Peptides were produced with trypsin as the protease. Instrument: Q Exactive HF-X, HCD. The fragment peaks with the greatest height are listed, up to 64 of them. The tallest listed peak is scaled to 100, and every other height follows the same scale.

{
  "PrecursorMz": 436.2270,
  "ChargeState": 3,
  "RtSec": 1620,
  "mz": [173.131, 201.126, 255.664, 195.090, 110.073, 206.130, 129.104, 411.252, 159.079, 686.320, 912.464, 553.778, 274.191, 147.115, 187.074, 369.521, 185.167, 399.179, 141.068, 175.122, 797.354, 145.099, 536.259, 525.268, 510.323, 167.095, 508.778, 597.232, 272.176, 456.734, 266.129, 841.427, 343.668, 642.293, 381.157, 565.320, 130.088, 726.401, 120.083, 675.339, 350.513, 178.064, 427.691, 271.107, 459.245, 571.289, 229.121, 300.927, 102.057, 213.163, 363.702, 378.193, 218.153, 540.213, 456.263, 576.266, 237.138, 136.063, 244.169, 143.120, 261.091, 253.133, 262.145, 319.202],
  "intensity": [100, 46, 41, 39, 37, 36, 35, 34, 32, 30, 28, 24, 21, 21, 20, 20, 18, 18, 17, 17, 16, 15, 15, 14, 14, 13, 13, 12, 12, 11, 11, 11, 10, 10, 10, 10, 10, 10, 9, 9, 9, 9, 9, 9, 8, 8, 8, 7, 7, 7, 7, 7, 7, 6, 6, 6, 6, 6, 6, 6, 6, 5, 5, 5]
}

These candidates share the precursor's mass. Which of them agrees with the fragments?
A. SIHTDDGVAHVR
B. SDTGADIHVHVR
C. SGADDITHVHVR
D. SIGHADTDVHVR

Answer: D

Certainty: 99%
Fragment annotation:
| m/z | ion |
|---|---|
| 110.07 | immonium H |
| 159.08 | AD-CO internal |
| 167.10 | GH-CO internal |
| 173.13 | a2 |
| 175.12 | y1 |
| 187.07 | AD internal |
| 195.09 | GH internal |
| 201.13 | b2 |
| 206.13 | y3^2 |
| 237.14 | VH internal |
| 255.66 | y4^2 |
| 266.13 | GHA internal |
| 274.19 | y2 |
| 350.51 | y9^3 |
| 363.70 | y6^2 |
| 369.52 | y10^3 |
| 381.16 | GHAD internal |
| 399.18 | b8^2 |
| 411.25 | y3 |
| 456.73 | y8^2 |
| 510.32 | y4 |
| 525.27 | y9^2 |
| 553.78 | y10^2 |
| 726.40 | y6 |
| 797.35 | b8 |
| 841.43 | y7 |
| 912.46 | y8 |